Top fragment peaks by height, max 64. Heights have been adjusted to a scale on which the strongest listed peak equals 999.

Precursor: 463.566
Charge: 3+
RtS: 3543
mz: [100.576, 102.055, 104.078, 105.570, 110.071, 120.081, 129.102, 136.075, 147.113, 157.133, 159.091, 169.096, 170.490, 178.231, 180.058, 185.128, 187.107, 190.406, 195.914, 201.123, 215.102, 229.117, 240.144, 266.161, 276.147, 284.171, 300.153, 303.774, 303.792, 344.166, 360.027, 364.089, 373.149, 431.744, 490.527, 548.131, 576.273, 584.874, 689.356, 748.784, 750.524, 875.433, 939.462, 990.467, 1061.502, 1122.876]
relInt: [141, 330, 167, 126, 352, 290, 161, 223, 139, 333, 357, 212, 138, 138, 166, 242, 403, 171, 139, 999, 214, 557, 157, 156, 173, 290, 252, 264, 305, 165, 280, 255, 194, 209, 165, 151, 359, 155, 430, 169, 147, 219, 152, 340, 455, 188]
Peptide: VDLADWLEYHK
Reliability: 99%
Alternatives: nothing close
Elemental formula: C65H93N15O19
Calculated monoisotopic mass: 1387.6772 Da
Explained intensity: 42%
From protein: acid phosphatase (LOC116300162, A0A6P8I9V8)
Observed mass: 1387.676 Da
Order taken from the database: V1-D2, E8-Y9
Annotation: imm E (102.055); imm H (110.071); y1-H2O (129.102); imm Y (136.075); y1 (147.113); imm W (159.091); a2 (187.107); b2 (215.102); y2-H2O (266.161); y2 (284.171); int. DLA (300.153); int. ADW (373.149); y4 (576.273); y5 (689.356); y6 (875.433); y7 (990.467); y8 (1061.502)

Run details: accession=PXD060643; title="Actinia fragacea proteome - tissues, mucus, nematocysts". Species of origin: Actinia fragacea. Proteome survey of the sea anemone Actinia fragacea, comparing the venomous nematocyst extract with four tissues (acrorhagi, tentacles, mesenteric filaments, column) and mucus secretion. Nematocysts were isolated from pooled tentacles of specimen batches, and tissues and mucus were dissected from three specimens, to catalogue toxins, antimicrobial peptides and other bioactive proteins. Enzyme used for proteolysis: trypsin. The mass spectrometer used was Q Exactive HF, with HCD as the fragmentation method.